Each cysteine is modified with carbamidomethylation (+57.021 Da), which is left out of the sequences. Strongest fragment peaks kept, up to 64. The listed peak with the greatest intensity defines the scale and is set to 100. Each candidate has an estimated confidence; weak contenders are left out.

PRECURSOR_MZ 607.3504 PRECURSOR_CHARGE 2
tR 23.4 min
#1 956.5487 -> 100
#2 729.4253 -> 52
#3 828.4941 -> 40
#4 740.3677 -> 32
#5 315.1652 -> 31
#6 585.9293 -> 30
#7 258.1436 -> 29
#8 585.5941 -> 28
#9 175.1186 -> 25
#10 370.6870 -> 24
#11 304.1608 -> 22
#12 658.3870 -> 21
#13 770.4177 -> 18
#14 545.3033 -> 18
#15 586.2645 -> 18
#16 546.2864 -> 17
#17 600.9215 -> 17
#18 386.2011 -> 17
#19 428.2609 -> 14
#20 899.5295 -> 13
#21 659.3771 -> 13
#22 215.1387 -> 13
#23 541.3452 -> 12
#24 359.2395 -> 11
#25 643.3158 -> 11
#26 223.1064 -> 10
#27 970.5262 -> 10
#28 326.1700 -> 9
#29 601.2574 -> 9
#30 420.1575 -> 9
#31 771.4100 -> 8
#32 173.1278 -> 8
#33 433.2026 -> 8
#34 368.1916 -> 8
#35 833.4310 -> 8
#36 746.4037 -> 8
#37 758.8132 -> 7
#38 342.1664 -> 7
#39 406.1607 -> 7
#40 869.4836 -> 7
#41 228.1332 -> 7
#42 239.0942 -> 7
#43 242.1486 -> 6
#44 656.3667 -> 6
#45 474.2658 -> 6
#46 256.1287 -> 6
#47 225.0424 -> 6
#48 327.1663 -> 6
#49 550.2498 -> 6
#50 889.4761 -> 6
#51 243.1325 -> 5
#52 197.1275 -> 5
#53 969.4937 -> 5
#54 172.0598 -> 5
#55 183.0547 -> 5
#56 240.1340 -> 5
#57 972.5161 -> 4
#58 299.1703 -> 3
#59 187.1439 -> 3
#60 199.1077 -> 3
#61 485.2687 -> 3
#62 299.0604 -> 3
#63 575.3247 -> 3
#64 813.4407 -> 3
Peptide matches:
  (+42.01)-SKGAVAIADAIR	98%
Elemental formula: C52H92N16O17
Taxon: Homo sapiens
Order not shown by the fragments: S1-K2, A10-I11
Peak assignments: 175.12: y1 | 228.13: internal GAV | 240.13: b2-H2O | 242.15: internal AVA | 258.14: b2 | 299.17: internal GAVA | 315.17: b3 | 359.24: y3 | 368.19: b4-H2O | 386.20: b4 | 474.27: y4 | 485.27: b5 | 545.30: y5 | 658.39: y6 | 729.43: y7 | 828.49: y8 | 899.53: y9 | 956.55: y10

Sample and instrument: The sample material stems from Homo sapiens. Sample conditions: run type: fraction series; strain: Jurkat; material: cell lysate; extract: ubiquitinated peptides (COFRADIC enrichment); method: Q Exactive. Digested with trypsin. The spectra were recorded with HCD fragmentation.